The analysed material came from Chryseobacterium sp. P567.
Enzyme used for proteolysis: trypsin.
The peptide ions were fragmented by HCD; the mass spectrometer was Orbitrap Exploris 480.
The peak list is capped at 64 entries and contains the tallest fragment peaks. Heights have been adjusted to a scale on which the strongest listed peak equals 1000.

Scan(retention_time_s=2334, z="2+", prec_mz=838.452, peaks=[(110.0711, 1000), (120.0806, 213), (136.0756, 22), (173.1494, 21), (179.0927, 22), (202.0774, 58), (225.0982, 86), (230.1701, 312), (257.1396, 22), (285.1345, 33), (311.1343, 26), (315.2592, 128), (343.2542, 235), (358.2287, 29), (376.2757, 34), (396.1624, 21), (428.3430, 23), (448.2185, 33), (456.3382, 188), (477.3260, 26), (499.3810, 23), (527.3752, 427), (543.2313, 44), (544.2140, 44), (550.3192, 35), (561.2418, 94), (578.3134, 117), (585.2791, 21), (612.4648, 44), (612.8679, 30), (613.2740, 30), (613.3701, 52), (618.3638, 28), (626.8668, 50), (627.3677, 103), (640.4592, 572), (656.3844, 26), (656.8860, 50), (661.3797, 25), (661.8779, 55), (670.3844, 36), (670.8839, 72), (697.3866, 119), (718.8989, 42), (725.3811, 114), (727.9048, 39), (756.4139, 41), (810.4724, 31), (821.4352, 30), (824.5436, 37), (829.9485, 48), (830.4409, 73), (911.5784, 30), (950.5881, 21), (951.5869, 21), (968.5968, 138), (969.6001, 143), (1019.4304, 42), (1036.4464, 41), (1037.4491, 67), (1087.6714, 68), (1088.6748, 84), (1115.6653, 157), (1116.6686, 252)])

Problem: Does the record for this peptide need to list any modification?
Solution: Yes, it carries a TMT 6/10/11-plex tag on the N-terminus.

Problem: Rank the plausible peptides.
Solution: {"(+229.16)-IIALPSSGFHSNGF": "firm"}

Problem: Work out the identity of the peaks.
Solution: 561.2418 y5 | 1036.4464 y10 | 343.2542 b1 | 456.3382 b2 | 527.3752 b3 | 640.4592 b4 | 824.5436 b6 | 911.5784 b7 | 968.5968 b8 | 1115.6653 b9 | 626.8668 b10++ | 670.3844 b11++ | 543.2313 y5-H2O | 544.2140 y5-NH3 | 1019.4304 y10-NH3 | 950.5881 b8-H2O | 661.3797 b11-H2O++ | 315.2592 a1 | 428.3430 a2 | 499.3810 a3 | 612.4648 a4 | 1087.6714 a9 | 225.0982 internal HS | 257.1396 internal FH-CO | 285.1345 internal FH | 396.1624 internal HSNG | 613.2740 internal PSSGFH | 110.0711 imm(H) | 120.0806 imm(F) | 230.1701 tag ion | 951.5869 b8-H2O 13C | 969.6001 b8 13C | 1088.6748 a9 13C

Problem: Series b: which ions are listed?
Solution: b1, b2, b3, b4, b6, b7, b8, b9, b10 and b11.

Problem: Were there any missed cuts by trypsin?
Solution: Count: 0.